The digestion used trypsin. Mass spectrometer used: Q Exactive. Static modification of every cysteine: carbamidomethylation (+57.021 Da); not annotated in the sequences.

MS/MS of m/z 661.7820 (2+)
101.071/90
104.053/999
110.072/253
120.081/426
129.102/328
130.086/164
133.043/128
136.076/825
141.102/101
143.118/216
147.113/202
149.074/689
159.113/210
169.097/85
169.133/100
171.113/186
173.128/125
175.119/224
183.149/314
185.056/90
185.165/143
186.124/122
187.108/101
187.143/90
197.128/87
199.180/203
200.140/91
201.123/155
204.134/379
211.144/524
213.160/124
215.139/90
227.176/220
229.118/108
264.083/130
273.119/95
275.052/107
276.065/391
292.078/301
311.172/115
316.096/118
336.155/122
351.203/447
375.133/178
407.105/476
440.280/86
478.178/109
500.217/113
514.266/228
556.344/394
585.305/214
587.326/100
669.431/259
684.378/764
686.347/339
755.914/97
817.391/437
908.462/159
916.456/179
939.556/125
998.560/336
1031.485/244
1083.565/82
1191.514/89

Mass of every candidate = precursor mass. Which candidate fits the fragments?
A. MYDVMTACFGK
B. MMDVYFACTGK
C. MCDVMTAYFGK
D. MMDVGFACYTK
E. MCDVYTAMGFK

Option C. Series b and y, matched ions: 4 for A, 3 for B, 12 for C, 2 for D and 8 for E.

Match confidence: secure, 99%
Assigned peaks:
- 147.113: y1
- 204.134: y2
- 351.203: y3
- 514.266: y4
- 585.305: y5
- 686.347: y6
- 817.391: y7
- 916.456: y8
- 1031.485: y9
- 1191.514: y10
- 292.078: b2
- 407.105: b3
- 129.102: y1-H2O
- 130.086: y1-NH3
- 186.124: y2-H2O
- 187.108: y2-NH3
- 264.083: a2
- 276.065: internal CD
- 336.155: internal TAY
- 375.133: internal CDV
- 104.053: immonium M
- 120.081: immonium F
- 133.043: immonium C(cam)
- 136.076: immonium Y